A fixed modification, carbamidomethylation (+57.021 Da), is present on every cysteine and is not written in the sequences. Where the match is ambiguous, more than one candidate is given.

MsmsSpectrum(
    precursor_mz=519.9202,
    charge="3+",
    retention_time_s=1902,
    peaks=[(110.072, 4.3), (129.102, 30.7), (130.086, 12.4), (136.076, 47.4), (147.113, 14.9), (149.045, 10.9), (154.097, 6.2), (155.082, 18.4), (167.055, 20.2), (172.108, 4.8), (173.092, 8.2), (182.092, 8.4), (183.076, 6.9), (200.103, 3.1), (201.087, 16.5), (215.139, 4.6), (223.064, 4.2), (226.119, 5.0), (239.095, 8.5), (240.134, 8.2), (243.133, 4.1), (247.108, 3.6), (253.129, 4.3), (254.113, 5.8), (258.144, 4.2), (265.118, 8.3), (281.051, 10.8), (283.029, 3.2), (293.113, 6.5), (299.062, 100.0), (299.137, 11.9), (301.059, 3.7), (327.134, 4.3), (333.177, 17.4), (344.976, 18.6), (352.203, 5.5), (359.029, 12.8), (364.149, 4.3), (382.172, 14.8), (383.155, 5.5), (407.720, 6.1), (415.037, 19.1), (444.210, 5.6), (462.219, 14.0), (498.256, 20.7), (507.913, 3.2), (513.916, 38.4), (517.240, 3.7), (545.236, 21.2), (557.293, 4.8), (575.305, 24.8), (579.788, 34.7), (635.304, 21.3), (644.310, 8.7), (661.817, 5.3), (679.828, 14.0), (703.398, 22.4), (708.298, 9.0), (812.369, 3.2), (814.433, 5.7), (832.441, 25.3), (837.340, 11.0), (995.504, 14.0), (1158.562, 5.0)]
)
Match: QAAEYYEKAQ(+0.98)KID
ID confidence: confident
PTMs: deamidation on Q10
Elemental formula: C69H104N16O25
Calculated mass: 1556.7359 Da
Precursor mass error: +1.9 ppm
Bonds covered: 7 of 12
Protein: Interferon-induced protein with tetratricopeptide repeats 5 (IFIT5, Q13325)
Organism: Homo sapiens
Neutral mass: 1556.739 Da
Annotation:
  575.305 y5
  703.398 y6
  352.203 y6 2+
  832.441 y7
  995.504 y8
  498.256 y8 2+
  1158.562 y9
  579.788 y9 2+
  644.310 y10 2+
  679.828 y11 2+
  200.103 b2
  557.293 y5-H2O
  814.433 y7-H2O
  407.720 y7-H2O 2+
  635.304 y10-H2O 2+
  182.092 b2-H2O
  183.076 b2-NH3
  253.129 b3-H2O
  254.113 b3-NH3
  382.172 b4-H2O
  383.155 b4-NH3
  545.236 b5-H2O
  708.298 b6-H2O
  837.340 b7-H2O
  172.108 a2
  513.916 precursor-H2O 3+
  173.092 int(AE-CO)
  201.087 int(AE)
  240.134 int(EK-H2O)
  258.144 int(EK)
  265.118 int(EY-CO)
  293.113 int(EY)
  299.137 int(YY-CO)
  327.134 int(YY)
  364.149 int(AEY)
  136.076 immonium Y

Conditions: Sampled organism(s): Homo sapiens. Fragmentation used: HCD.